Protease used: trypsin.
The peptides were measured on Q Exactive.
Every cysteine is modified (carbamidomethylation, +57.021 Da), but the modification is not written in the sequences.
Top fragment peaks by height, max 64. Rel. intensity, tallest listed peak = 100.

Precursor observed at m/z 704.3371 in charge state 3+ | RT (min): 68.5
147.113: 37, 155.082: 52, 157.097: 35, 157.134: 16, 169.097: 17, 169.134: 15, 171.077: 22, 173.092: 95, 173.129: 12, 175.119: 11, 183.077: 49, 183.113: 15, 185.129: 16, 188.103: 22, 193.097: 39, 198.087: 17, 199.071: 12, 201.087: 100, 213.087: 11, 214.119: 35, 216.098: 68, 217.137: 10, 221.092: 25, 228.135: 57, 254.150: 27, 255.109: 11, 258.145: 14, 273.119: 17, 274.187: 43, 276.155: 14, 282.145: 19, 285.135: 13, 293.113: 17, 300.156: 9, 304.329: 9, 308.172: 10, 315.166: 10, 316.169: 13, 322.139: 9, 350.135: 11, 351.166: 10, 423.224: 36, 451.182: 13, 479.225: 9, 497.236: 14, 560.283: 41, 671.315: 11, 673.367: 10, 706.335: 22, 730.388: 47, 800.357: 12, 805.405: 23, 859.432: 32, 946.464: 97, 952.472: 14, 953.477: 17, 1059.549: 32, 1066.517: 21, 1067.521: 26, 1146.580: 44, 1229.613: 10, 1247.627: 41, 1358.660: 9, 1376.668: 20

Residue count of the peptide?
19 residues in total.

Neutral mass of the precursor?
First m/z − 1.00728, then × 3: 2109.989 Da.

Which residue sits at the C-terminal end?
K (lysine).

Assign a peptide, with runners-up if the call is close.
EAVNTGYETSLSEGLHFEK
Probability: 99%
Could also be: none found

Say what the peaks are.
y1+	147.113
a2+	173.092
b2-H2O+	183.077
int. NT-CO	188.103
int. GY-CO	193.097
int. NT-H2O	198.087
b2+	201.087
int. VN	214.119
int. NT	216.098
int. GY	221.092
int. NTG-H2O	255.109
y2-H2O+	258.145
int. NTG	273.119
y2+	276.155
b3-H2O+	282.145
int. HF	285.135
int. YE	293.113
b3+	300.156
int. GLH	308.172
int. VNT	315.166
int. TGY	322.139
int. GYE	350.135
y3+	423.224
int. TGYE	451.182
b5-H2O+	497.236
y4+	560.283
y5+	673.367
y6+	730.388
y7+	859.432
y8+	946.464
y9+	1059.549
y10+	1146.580
y11-H2O+	1229.613
y11+	1247.627
y12-H2O+	1358.660
y12+	1376.668
Another precursor seems to contribute: GVAINFVTTDDVR (2+), giving b2+ 157.097, y1+ 175.119, b3+ 228.135, y2+ 274.187, y6+ 706.335, y7+ 805.405, y8+ 952.472, y9+ 1066.517